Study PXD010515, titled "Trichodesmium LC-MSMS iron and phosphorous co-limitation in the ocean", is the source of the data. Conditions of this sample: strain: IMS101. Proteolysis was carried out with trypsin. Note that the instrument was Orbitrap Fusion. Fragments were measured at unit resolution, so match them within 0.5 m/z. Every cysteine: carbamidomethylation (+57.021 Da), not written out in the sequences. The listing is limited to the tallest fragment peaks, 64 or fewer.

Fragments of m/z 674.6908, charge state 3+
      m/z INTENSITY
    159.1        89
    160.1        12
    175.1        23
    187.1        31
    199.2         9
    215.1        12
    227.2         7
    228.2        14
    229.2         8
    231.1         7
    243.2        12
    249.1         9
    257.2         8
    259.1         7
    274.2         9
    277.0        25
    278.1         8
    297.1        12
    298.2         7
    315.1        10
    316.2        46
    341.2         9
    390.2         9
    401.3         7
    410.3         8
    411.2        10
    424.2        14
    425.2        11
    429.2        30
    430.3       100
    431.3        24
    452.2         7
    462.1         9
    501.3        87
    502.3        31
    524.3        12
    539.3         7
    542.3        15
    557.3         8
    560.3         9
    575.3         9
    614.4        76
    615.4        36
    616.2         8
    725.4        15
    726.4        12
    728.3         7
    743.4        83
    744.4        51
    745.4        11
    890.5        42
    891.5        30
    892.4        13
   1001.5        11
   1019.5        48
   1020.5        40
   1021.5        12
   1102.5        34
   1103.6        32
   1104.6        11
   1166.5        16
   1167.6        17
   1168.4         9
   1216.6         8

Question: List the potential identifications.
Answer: SVELLNSIM(ox)EFELAGVVR, almost certain, 99%

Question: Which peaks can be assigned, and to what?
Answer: 159.1 -> a2 | 175.1 -> y1 | 187.1 -> b2 | 257.2 -> y2-NH3 | 274.2 -> y2 | 316.2 -> b3 | 401.3 -> a4 | 411.2 -> b4-H2O | 429.2 -> b4 | 430.3 -> y4 | 431.3 -> y4 M+1 | 501.3 -> y5 | 524.3 -> b5-H2O | 542.3 -> b5 | 614.4 -> y6 | 615.4 -> y6 M+1 | 725.4 -> b7-H2O or y7-H2O | 743.4 -> y7 or b7 | 890.5 -> y8 | 891.5 -> y8 M+1 | 1001.5 -> y9-H2O | 1019.5 -> y9 | 1020.5 -> y9 M+1 | 1166.5 -> y10

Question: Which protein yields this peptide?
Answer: Ferritin and Dps (Tery_2787, Q110V6), residues 12 to 29.

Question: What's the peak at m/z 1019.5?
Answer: m/z 1019.5 is due to y9, that is, the last 9 residues (EFELAGVVR), charge 1+.